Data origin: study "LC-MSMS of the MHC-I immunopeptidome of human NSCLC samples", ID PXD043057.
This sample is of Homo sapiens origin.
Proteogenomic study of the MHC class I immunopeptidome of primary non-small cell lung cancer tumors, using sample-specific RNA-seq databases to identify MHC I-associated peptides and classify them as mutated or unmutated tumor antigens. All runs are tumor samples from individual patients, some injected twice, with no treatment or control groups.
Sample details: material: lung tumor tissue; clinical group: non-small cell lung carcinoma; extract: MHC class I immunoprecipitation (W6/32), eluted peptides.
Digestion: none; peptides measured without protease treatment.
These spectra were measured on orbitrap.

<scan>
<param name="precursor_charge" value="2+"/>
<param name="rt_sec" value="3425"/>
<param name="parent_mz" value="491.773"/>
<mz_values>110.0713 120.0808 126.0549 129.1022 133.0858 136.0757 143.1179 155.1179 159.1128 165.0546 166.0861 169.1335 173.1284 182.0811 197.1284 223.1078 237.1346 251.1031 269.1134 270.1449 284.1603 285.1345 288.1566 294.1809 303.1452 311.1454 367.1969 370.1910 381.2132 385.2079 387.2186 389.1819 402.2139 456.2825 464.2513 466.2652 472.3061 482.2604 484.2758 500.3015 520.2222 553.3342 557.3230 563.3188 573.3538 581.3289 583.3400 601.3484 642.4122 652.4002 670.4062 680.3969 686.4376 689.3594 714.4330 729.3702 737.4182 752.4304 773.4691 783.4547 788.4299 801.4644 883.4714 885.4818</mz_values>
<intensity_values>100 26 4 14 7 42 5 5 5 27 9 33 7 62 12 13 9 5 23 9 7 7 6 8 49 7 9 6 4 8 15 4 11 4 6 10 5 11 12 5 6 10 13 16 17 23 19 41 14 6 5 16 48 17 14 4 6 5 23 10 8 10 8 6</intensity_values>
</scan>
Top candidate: PPVSTVVHF
Reliability: very high
Alternatives: none found
Mods: none
Explained intensity: 41%
Cleavages seen: 8 of 8
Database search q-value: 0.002
Protein match: Tensin-3 (TNS3, Q68CZ2)
Position in protein: 1343-1351
Organism: Homo sapiens
Order taken from the database: none
Assignments:
y1: 166.09
y2: 303.15
y3: 402.21
y6: 689.36
y7: 788.43
y8: 885.48
b3: 294.18
b4: 381.21
b5: 482.26
b6: 581.33
b7: 680.40
y2-H2O: 285.13
b5-H2O: 464.25
b6-H2O: 563.32
a6: 553.33
a7: 652.40
int(VST-H2O): 270.14
int(PVS): 284.16
int(VST): 288.16
int(PVST): 385.21
int(PVSTV): 484.28
int(PVSTVV): 583.34
imm(H): 110.07
imm(F): 120.08
Likely interfering peptide: VMRLTISY/2 at m/z 491.77, with y1 182.08, y2 269.11, b3 387.22, b4 500.30, b5 601.35, b6 714.43, y6 752.43, b7 801.46, y7 883.47